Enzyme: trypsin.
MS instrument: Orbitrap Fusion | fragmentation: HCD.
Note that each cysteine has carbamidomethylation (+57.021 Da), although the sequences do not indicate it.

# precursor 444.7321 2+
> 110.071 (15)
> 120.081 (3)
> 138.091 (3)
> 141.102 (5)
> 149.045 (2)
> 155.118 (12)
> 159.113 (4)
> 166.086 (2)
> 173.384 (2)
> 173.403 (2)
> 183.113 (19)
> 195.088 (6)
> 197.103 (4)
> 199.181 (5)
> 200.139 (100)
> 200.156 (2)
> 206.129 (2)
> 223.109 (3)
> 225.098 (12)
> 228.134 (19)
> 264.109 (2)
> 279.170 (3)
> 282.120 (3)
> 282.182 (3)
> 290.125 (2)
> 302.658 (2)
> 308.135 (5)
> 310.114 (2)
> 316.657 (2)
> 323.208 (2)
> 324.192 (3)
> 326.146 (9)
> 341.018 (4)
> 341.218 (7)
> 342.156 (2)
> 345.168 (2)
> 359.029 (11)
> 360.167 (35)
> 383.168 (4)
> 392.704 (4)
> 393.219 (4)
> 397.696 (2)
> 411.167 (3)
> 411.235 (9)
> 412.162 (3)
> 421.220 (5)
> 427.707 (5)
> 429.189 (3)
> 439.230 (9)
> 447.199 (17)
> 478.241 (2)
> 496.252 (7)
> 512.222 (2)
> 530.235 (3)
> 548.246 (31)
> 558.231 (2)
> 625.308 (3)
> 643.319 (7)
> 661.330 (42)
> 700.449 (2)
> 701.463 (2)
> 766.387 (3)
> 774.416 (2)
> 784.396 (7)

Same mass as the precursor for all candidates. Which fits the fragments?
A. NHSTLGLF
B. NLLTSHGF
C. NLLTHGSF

B
b and y ions matched: 3 for A, 9 for B and 7 for C.

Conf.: firm
Interpreted peaks: {"a2": 200.14, "y6": 661.33, "y3": 360.17, "y5": 548.25, "b2": 228.13, "y4": 447.20, "immonium H": 110.07, "int. SH": 225.10, "int. LTSH": 439.23, "int. TSH": 326.15, "y6-H2O": 643.32, "b3": 341.22, "int. HG": 195.09, "int. TSH-H2O": 308.14, "int. TSHG": 383.17, "int. SH-CO": 197.10, "y5-H2O": 530.24, "y2": 223.11, "immonium F": 120.08, "y4-H2O": 429.19, "b3-NH3": 324.19, "int. SHG": 282.12, "y3-H2O": 342.16, "y1": 166.09, "y7": 774.42, "b3-H2O": 323.21, "int. SHG-H2O": 264.11}